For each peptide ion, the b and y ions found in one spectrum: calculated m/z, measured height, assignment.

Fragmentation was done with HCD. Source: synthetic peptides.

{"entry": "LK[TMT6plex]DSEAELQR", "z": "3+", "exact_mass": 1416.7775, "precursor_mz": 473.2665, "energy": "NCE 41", "mz": [175.119, 236.178, 293.692, 303.178, 416.262, 471.349, 545.304, 586.376, 616.341, 652.854, 673.408, 745.384, 802.451, 832.416, 947.443, 1002.531], "rel": [78, 4, 8, 29, 65, 39, 48, 45, 100, 9, 10, 27, 6, 14, 7, 2], "assignment": ["y(1)", "b(2)^2", "b(3)^2", "y(2)", "y(3)", "b(2)", "y(4)", "b(3)", "y(5)", "y(9)^2", "b(4)", "y(6)", "b(5)", "y(7)", "y(8)", "b(7)"]}

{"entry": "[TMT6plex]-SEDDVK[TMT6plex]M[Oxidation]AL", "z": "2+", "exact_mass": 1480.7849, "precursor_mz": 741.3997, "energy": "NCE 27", "mz": [317.202, 446.245, 561.272, 566.816, 640.334, 675.852, 676.299, 707.432, 775.367, 806.501, 921.528, 1036.555], "rel": [17, 21, 86, 44, 55, 82, 100, 17, 17, 67, 48, 17], "assignment": ["b(1)", "b(2)", "b(3)", "b(6)^2", "b(7)^2", "b(8)^2", "b(4)", "y(4)", "b(5)", "y(5)", "y(6)", "y(7)"]}

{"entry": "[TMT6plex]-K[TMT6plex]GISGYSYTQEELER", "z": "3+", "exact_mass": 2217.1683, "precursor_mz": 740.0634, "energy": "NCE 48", "mz": [175.119, 294.218, 304.162, 322.728, 379.270, 417.246, 422.786, 451.297, 532.829, 546.288, 576.345, 587.428, 644.450, 657.877, 675.331, 708.400, 757.534, 772.430, 803.389, 844.566, 901.587, 904.437, 1064.651, 1067.500, 1151.682, 1154.532], "rel": [100, 13, 11, 30, 20, 26, 26, 38, 28, 16, 33, 12, 7, 5, 6, 4, 4, 1, 4, 3, 5, 6, 2, 2, 2, 3], "assignment": ["y(1)", "b(1)^2", "y(2)", "b(2)^2", "b(3)^2", "y(3)", "b(4)^2", "b(5)^2", "b(6)^2", "y(4)", "b(7)^2", "b(1)", "b(2)", "b(8)^2", "y(5)", "b(9)^2", "b(3)", "b(10)^2", "y(6)", "b(4)", "b(5)", "y(7)", "b(6)", "y(8)", "b(7)", "y(9)"]}

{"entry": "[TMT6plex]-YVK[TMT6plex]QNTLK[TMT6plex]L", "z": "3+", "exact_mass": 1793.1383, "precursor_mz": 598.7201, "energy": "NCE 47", "mz": [132.102, 393.234, 425.284, 489.360, 492.302, 546.334, 596.858, 602.444, 651.929, 653.400, 701.463, 703.492, 817.534, 849.560, 945.593, 977.618, 1091.661, 1192.709, 1305.793], "rel": [1, 100, 15, 38, 36, 27, 15, 18, 3, 5, 4, 12, 10, 4, 6, 3, 4, 2, 2], "assignment": ["y(1)", "b(1)", "b(3)^2", "y(2)", "b(2)", "b(5)^2", "b(6)^2", "y(3)", "y(7)^2", "b(7)^2", "y(8)^2", "y(4)", "y(5)", "b(3)", "y(6)", "b(4)", "b(5)", "b(6)", "b(7)"]}

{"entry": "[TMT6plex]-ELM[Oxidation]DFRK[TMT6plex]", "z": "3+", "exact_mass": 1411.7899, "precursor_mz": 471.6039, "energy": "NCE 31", "mz": [340.226, 359.213, 376.276, 734.359], "rel": [100, 2, 4, 15], "assignment": ["y(3)^2", "b(1)", "y(1)", "b(4)"]}

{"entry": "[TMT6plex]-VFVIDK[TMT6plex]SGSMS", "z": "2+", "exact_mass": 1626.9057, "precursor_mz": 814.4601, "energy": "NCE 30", "mz": [329.239, 476.307, 575.375, 580.876, 624.392, 652.903, 688.460, 696.419, 761.939, 803.486, 825.434, 940.461, 1053.545, 1152.613, 1299.682], "rel": [100, 54, 60, 31, 26, 23, 22, 68, 68, 85, 80, 26, 28, 19, 31], "assignment": ["b(1)", "b(2)", "b(3)", "b(6)^2", "b(7)^2", "b(8)^2", "b(4)", "b(9)^2", "b(10)^2", "b(5)", "y(6)", "y(7)", "y(8)", "y(9)", "y(10)"]}

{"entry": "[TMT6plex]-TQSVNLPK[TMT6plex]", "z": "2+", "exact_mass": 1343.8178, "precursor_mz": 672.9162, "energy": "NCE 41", "mz": [331.218, 376.276, 459.276, 473.328, 546.308, 586.413, 645.377, 700.456, 759.420, 799.524, 872.504, 886.556, 1014.615], "rel": [21, 22, 21, 100, 33, 8, 24, 9, 66, 5, 21, 3, 3], "assignment": ["b(1)", "y(1)", "b(2)", "y(2)", "b(3)", "y(3)", "b(4)", "y(4)", "b(5)", "y(5)", "b(6)", "y(6)", "y(7)"]}

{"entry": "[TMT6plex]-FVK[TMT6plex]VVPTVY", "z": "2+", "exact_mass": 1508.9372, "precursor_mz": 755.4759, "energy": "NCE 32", "mz": [182.081, 281.150, 377.239, 466.820, 476.307, 479.250, 516.354, 564.881, 578.318, 615.405, 664.939, 833.565, 932.633, 1031.702, 1034.645, 1133.713, 1229.802], "rel": [1, 4, 3, 25, 3, 14, 100, 3, 2, 42, 31, 6, 15, 32, 2, 2, 2], "assignment": ["y(1)", "y(2)", "b(1)", "b(4)^2", "b(2)", "y(4)", "b(5)^2", "b(6)^2", "y(5)", "b(7)^2", "b(8)^2", "b(3)", "b(4)", "b(5)", "y(7)", "y(8)", "b(7)"]}

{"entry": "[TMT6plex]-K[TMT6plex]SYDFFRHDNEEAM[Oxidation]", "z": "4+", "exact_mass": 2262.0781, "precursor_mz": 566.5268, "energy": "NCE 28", "mz": [166.053, 237.090, 419.265, 468.268, 476.779, 552.296, 590.311, 633.325, 676.339, 700.018, 1014.005], "rel": [46, 17, 1, 3, 10, 12, 7, 21, 100, 90, 1], "assignment": ["y(1)", "y(2)", "b(3)^2", "b(7)^3", "b(4)^2", "b(9)^3", "b(10)^3", "b(11)^3", "b(12)^3", "b(13)^3", "b(12)^2"]}

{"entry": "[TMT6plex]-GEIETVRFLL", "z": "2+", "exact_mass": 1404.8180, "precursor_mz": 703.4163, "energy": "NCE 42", "mz": [132.102, 245.186, 287.192, 416.234, 507.793, 529.318, 548.355, 560.324, 581.327, 637.869, 658.361, 748.472, 759.409, 858.477, 877.514, 990.598, 1119.641], "rel": [5, 14, 24, 70, 61, 51, 9, 3, 9, 10, 100, 33, 92, 29, 18, 27, 7], "assignment": ["y(1)", "y(2)", "b(1)", "b(2)", "b(7)^2", "b(3)", "y(4)", "y(9)^2", "b(8)^2", "b(9)^2", "b(4)", "y(6)", "b(5)", "b(6)", "y(7)", "y(8)", "y(9)"]}

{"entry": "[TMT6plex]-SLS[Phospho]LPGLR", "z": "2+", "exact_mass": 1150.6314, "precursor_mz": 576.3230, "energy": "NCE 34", "mz": [175.119, 288.203, 317.202, 345.224, 430.286, 442.277, 555.361, 710.369, 864.443, 977.527], "rel": [100, 4, 26, 3, 21, 89, 65, 2, 4, 5], "assignment": ["y(1)", "y(2)", "b(1)", "y(3)", "b(2)", "y(4)", "y(5)", "b(4)", "b(6)", "b(7)"]}